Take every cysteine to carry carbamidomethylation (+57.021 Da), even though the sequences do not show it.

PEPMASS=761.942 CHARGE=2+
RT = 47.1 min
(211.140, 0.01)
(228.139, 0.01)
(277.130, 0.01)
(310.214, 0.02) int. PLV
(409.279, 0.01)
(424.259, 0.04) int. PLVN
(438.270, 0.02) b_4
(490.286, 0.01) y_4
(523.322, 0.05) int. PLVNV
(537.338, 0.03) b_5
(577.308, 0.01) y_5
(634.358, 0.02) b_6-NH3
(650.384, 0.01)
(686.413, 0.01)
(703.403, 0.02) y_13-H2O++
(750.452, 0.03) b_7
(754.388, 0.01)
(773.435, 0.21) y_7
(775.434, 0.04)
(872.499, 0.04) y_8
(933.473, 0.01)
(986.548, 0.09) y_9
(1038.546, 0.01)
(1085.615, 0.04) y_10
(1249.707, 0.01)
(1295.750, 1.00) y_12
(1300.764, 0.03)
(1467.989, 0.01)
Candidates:
#1 VQPLVNVPVSLAMR (almost certain)
Mods: none | Share of listed intensity explained: 90% | Bonds covered: 7 of 13 | Observed mass: 1521.869 Da | Order not fixed by the main ion series: V1-Q2, P3-L4, P8-V9, L11-R14

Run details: Organism: Flavobacterium johnsoniae. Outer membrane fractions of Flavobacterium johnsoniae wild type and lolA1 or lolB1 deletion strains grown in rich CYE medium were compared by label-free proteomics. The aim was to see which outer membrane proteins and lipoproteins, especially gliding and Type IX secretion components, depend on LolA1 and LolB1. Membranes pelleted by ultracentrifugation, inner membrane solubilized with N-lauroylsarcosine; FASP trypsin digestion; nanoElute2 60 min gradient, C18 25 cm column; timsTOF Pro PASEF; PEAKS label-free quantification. The proteins were cleaved with trypsin. Data were collected on timsTOF Pro.